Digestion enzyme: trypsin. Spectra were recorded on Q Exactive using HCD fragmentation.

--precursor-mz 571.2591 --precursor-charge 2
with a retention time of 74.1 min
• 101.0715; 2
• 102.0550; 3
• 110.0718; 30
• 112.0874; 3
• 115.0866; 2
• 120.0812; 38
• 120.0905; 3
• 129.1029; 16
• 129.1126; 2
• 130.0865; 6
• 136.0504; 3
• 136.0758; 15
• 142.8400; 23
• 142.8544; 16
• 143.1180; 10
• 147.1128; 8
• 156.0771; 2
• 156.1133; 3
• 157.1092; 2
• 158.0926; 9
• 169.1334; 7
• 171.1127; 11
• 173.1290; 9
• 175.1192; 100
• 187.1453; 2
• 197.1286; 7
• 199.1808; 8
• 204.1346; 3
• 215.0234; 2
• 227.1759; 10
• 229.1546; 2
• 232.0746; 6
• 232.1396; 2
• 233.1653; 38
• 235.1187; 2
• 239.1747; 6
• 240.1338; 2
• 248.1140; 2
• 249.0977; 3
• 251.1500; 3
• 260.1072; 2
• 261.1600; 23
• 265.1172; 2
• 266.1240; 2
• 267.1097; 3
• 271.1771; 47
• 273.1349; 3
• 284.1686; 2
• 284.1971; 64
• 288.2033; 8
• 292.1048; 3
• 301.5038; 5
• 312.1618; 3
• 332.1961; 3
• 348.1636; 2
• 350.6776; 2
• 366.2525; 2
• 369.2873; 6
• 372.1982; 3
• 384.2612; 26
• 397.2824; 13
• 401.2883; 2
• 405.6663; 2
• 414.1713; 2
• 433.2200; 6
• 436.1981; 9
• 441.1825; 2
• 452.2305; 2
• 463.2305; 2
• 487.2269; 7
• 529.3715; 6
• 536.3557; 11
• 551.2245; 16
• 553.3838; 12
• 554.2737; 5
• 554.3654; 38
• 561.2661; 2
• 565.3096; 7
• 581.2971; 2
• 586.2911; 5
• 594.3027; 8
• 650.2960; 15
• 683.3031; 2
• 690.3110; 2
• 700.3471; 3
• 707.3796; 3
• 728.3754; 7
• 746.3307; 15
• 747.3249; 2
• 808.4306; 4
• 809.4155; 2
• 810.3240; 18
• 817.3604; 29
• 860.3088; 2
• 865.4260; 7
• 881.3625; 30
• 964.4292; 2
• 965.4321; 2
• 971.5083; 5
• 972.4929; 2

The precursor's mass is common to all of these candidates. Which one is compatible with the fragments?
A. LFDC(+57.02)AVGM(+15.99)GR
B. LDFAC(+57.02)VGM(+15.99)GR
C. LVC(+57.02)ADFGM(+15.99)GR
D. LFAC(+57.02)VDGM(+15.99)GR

D.

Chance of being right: 0.99
Fragment annotation: imm R-NH3 112.0874, imm F 120.0812, imm R 129.1126, y1-H2O 157.1092, y1-NH3 158.0926, y1 175.1192, y2 232.1396, a2 233.1653, b2 261.1600, y5-H2O²⁺ 267.1097, b3 332.1961, y4-CH4SO 372.1982, y7²⁺ 405.6663, y4 436.1981, y8²⁺ 441.1825, y5-CH4SO 487.2269, y5 551.2245, y6-CH4SO 586.2911, y6 650.2960, y7-CH4SO 746.3307, y7 810.3240, y8-CH4SO 817.3604, y8 881.3625, y9-CH4SO 964.4292, y9-CH4SO 13C 965.4321